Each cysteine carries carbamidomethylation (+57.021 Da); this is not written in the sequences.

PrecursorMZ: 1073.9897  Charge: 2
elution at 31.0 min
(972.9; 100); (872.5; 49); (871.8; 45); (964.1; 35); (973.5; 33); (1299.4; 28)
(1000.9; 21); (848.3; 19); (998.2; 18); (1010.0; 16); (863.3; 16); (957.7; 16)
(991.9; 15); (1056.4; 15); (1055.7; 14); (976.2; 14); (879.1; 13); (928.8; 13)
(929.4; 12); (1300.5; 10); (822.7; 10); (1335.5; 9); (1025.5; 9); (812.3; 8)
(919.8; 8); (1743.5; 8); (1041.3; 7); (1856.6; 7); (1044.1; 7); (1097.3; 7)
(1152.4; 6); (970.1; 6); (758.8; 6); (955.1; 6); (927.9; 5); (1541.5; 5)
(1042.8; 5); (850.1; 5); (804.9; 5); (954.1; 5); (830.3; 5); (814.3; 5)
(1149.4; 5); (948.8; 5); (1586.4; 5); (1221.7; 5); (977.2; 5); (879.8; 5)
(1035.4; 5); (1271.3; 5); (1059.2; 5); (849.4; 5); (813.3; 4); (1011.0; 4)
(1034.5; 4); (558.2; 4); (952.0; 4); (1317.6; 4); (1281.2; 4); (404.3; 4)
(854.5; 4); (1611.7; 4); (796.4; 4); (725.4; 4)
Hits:
1) SDSDRGGHWATEGCQVLGSK, 99%
Modified residues: only the fixed ones; Chemical formula: C87H135N29O33S; Theoretical neutral mass: 2145.9498 Da; Mass error: +7.0 ppm; Cleavages seen: 11 of 19; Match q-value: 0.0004; Order taken from the database: S1-D2, R5-H8, A10-E12, G13-Q15
Explained peaks: y18++ (972.9), y16++ (871.8), y18-H2O++ (964.1), b12 (1299.4), b19++ (1000.9), y8 (848.3), b9 (998.2), b18++ (957.7), b19-H2O++ (991.9), b17++ (928.8), y17++ (929.4), b12 13C (1300.5), b15++ (822.7), y12 (1335.5), b8 (812.3), b16 (1743.5), a10 (1041.3), b17 (1856.6), b11-H2O (1152.4), y8-H2O (830.3), y11 (1149.4), y8 13C (849.4), b8 13C (813.3), y12-H2O (1317.6), y4 (404.3)

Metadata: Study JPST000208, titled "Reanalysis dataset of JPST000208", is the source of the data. In terms of species, the sample is from Homo sapiens. Digestion was done with trypsin. Which instrument? LTQ Orbitrap Velos. The fragment scans are low resolution (about ±0.5 m/z).